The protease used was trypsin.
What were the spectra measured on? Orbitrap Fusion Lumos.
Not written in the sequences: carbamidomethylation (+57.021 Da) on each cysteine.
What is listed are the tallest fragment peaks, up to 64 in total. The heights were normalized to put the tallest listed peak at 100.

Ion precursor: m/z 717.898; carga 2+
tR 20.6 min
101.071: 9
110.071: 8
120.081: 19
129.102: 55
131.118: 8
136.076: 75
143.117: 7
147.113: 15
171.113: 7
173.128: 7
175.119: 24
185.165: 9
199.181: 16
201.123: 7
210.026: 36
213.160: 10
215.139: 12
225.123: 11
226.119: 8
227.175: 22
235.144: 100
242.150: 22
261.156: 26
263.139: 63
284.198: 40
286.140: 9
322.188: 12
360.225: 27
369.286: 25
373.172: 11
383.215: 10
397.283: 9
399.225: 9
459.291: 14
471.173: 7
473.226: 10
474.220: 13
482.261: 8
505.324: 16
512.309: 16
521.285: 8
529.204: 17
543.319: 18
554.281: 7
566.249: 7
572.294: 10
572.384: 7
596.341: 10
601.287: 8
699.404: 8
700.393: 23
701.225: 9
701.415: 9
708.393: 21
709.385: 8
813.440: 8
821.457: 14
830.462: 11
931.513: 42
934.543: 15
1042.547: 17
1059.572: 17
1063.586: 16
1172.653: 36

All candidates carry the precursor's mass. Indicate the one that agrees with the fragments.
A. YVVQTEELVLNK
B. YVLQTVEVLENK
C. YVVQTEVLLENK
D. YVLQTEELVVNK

D fits best. How many b and y ions does each candidate match? 4 for A, 7 for B, 4 for C and 10 for D.

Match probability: 0.99
Assigned peaks: 147.113 y(1), 261.156 y(2), 360.225 y(3), 459.291 y(4), 701.415 y(6), 830.462 y(7), 931.513 y(8), 1059.572 y(9), 1172.653 y(10), 263.139 b(2), 129.102 y(1)-H2O, 813.440 y(7)-NH3, 1042.547 y(9)-NH3, 521.285 y(9)-H2O++, 235.144 a(2), 709.385 prec-NH3++, 185.165 int. VL-CO, 213.160 int. VL, 242.150 int. LQ, 473.226 int. TEEL, 101.071 Q immonium, 136.076 Y immonium